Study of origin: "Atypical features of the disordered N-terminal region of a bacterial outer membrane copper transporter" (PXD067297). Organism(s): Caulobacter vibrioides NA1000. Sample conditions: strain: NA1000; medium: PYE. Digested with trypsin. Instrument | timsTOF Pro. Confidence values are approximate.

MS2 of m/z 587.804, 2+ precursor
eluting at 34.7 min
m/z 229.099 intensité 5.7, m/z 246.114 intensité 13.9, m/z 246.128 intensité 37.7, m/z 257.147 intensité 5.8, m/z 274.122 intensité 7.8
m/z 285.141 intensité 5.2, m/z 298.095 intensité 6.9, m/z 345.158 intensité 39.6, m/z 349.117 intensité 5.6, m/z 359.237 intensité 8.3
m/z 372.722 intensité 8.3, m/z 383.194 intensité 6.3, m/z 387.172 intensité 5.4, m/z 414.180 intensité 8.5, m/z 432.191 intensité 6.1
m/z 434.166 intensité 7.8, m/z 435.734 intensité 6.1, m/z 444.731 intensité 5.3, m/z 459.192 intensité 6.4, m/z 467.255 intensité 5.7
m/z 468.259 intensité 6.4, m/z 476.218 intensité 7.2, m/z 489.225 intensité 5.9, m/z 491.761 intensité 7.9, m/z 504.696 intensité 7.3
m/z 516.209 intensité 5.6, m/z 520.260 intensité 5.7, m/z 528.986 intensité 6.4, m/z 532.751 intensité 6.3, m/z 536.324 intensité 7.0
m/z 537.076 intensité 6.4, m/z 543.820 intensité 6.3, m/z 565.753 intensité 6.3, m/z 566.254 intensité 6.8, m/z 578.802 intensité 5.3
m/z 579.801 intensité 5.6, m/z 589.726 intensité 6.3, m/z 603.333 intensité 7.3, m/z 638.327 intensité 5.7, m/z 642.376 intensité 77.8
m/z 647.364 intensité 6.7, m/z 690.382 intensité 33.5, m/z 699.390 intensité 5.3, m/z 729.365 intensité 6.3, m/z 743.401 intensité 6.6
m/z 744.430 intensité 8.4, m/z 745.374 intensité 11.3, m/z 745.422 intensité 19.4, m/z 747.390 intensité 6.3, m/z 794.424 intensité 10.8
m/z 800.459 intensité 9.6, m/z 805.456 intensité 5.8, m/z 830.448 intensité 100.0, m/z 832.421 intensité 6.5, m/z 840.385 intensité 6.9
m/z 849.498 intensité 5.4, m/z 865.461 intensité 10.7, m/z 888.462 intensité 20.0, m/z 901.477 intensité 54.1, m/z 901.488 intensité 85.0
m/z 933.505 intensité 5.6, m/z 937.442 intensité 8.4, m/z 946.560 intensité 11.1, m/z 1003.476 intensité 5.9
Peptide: C[Carbamidomethyl]LASTPWIAR (prob. 0.99)
Formula: C52H83N15O14S; Bond coverage: 5 of 9
Peak assignments:
m/z 246.13: a2
m/z 274.12: b2
m/z 345.16: b3
m/z 359.24: y3
m/z 414.18: b4-H2O
m/z 432.19: b4
m/z 468.26: int. PWIA
m/z 578.80: prec-H2O²⁺
m/z 642.38: y5
m/z 830.45: y7
m/z 901.49: y8